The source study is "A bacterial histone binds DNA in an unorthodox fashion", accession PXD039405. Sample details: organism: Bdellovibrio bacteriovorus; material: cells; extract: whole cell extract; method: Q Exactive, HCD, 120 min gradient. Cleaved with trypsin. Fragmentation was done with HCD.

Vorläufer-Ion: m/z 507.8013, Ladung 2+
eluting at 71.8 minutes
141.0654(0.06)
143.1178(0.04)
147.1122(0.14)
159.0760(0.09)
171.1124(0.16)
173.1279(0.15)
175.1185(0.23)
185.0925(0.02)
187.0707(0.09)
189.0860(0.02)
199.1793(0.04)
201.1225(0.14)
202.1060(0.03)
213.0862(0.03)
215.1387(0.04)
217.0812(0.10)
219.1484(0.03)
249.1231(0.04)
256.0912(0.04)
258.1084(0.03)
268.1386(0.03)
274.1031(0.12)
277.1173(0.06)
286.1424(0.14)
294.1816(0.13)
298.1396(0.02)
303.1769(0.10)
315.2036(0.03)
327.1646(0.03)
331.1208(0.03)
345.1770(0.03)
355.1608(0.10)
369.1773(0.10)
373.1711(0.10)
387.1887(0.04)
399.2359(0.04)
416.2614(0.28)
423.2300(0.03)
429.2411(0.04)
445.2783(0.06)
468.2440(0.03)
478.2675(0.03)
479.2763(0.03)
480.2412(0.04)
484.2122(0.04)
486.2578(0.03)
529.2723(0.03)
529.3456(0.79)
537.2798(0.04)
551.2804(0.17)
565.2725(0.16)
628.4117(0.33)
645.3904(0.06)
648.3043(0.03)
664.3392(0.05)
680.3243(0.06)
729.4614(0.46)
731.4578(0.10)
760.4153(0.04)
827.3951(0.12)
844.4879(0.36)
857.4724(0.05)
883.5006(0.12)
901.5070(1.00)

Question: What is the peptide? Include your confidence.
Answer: IGDTVIIQR
Chance of being right: 0.99

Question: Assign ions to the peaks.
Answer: y1+ = 175.1185, y2+ = 303.1769, y3+ = 416.2614, y4+ = 529.3456, y5+ = 628.4117, y6+ = 729.4614, y7+ = 844.4879, y8+ = 901.5070, b2+ = 171.1124, b3+ = 286.1424, b4+ = 387.1887, b5+ = 486.2578, y3-NH3+ = 399.2359, y8-H2O+ = 883.5006, b4-H2O+ = 369.1773, b5-H2O+ = 468.2440, a2+ = 143.1178, int. TV-CO = 173.1279, int. DT-CO = 189.0860, int. TV = 201.1225, int. DT = 217.0812, int. GDT-H2O = 256.0912, int. GDT = 274.1031, int. GDTV = 373.1711
Likely interfering peptide: GEFEAGEFK [z=2] - y1+ = 147.1122, b2+ = 187.0707, y2+ = 294.1816, y4+ = 480.2412, y5+ = 551.2804, y6+ = 680.3243, y7+ = 827.3951